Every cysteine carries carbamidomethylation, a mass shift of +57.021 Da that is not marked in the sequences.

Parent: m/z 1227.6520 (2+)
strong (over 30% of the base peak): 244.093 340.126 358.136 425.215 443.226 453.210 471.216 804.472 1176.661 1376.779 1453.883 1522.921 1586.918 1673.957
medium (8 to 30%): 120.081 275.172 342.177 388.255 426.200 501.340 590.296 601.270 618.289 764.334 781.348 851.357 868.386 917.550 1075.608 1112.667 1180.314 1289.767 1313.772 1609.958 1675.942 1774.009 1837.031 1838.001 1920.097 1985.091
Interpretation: ENNIFYSPISITSALGM[Oxidation]VLLGAK
Est. probability: 0.99
Not ruled out: -
Calculated monoisotopic mass: 2453.2876 Da; Mass error: +0.8 ppm; Matched intensity: 81%; Backbone bonds with an ion: 15 of 22; Precursor neutral mass: 2453.289 Da; Order not fixed by the main ion series: E1-N2, P8-I9, S13-A14, G16-V18, G21-K23
Fragment annotation: 120.081: imm F | 244.093: b2 | 275.172: y3 | 340.126: b3-H2O | 342.177: int. NNI | 358.136: b3 | 388.255: y4 | 443.226: a4 | 453.210: b4-H2O | 471.216: b4 | 501.340: y5 | 590.296: a5 | 601.270: b5-NH3 | 618.289: b5 | 764.334: b6-NH3 | 781.348: b6 | 804.472: y8 | 851.357: b7-NH3 | 868.386: b7 | 917.550: y9 | 1075.608: y11 | 1112.667: y12-CH4SO | 1176.661: y12 | 1289.767: y13 | 1376.779: y14 | 1522.921: y16-CH4SO | 1586.918: y16 | 1609.958: y17-CH4SO | 1673.957: y17 | 1837.031: y18 | 1920.097: y19-CH4SO

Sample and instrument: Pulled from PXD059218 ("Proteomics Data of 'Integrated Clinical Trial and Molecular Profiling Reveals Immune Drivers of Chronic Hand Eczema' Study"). This one is from Homo sapiens. Experimental condition: material: skin. The digestion used trypsin. Spectra were recorded on Orbitrap Exploris 480 using HCD fragmentation.